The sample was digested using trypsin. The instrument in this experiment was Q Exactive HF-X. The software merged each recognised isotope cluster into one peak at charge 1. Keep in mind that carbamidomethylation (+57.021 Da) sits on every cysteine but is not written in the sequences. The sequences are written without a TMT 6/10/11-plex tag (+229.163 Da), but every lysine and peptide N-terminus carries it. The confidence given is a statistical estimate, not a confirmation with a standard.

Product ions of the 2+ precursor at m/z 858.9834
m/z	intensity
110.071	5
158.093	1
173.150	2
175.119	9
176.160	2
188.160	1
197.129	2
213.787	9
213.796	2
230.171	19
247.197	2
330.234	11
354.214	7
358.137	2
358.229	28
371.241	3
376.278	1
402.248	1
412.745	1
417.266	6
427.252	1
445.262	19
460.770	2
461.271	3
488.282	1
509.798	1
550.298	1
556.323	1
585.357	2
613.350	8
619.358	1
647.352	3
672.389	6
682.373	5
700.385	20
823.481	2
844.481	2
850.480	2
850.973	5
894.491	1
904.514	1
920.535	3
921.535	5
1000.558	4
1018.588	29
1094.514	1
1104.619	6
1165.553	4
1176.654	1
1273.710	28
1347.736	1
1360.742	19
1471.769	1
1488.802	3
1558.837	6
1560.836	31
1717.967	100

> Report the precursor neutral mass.
1715.952 Da, obtained as 2 × (m/z − 1.00728).

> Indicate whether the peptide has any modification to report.
No, there is none to report.

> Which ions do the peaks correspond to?
175.119 -> y1 +R, 371.241 -> y3 +PV, 556.323 -> y6 +GGA, 823.481 -> y9 +PLG, 920.535 -> y10 +P, 460.770 -> y10(2+), 358.229 -> b1 +Q, 445.262 -> b2 +S, 613.350 -> b4 +PA, 700.385 -> b5 +S, 894.491 -> b7 +PP, 1104.619 -> b9 +PL, 158.093 -> y1-NH3, 354.214 -> y3-NH3, 1000.558 -> y11-NH3, 427.252 -> b2-H2O, 682.373 -> b5-H2O, 330.234 -> a1, 417.266 -> a2, 585.357 -> a4, 672.389 -> a5, 850.480 -> parent-NH3(2+), 230.171 -> whole tag

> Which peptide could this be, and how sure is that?
* QSPASPPPLGGGAPVR	99%

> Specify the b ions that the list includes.
b1, b2, b4, b5, b7 and b9.

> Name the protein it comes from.
Protein scribble homolog (SCRIB, Q14160), residues 1444 to 1459.

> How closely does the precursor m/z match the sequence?
The calculated m/z comes out at 858.9834, for an error of +0.1 ppm.